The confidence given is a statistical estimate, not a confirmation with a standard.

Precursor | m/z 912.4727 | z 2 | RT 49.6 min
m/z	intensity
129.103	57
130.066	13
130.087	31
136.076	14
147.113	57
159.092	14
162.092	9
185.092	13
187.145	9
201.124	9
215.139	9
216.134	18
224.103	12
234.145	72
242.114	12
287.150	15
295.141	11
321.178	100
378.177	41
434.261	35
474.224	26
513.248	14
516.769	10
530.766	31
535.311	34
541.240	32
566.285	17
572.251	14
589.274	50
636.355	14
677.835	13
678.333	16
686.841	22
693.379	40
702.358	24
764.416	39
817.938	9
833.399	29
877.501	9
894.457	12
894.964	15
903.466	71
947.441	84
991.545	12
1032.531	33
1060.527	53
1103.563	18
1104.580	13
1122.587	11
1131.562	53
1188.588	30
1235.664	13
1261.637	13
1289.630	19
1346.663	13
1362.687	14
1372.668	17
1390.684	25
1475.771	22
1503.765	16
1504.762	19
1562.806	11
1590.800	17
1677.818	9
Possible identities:
- (+42.01)-FRQDLMNIAGTTLSSK (0.55)
- anything else (0.45)
Annotation:
y1-18	129.103
y1-17	130.087
y1	147.113
a1	162.092
TL-28 internal	187.145
LS internal	201.124
TL internal	215.139
y2-18	216.134
y2	234.145
y3	321.178
y4	434.261
b8^2+	530.766
y5	535.311
b9^2+	566.285
b4-17	572.251
b4	589.274
y6	636.355
b12-18^2+	686.841
y7	693.379
b5	702.358
y8	764.416
y15^2+	817.938
b6	833.399
y9	877.501
prec-18^2+	903.466
b7	947.441
y10	991.545
a8	1032.531
b8	1060.527
a9	1103.563
y11-18	1104.580
y11	1122.587
b9	1131.562
b10	1188.588
y12	1235.664
a11	1261.637
b11	1289.630
a12	1362.687
b12-18	1372.668
b12	1390.684
a13	1475.771
b13	1503.765
b13 13C	1504.762
a14	1562.806
b14	1590.800
b15	1677.818

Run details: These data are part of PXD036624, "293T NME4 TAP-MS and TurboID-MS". The sample was obtained from Homo sapiens. Sample details: strain: HEK293T; material: cells; treatment: bait: NME4. Proteins were cut into peptides with trypsin. MS2 spectra: HCD, acquired on Q Exactive HF.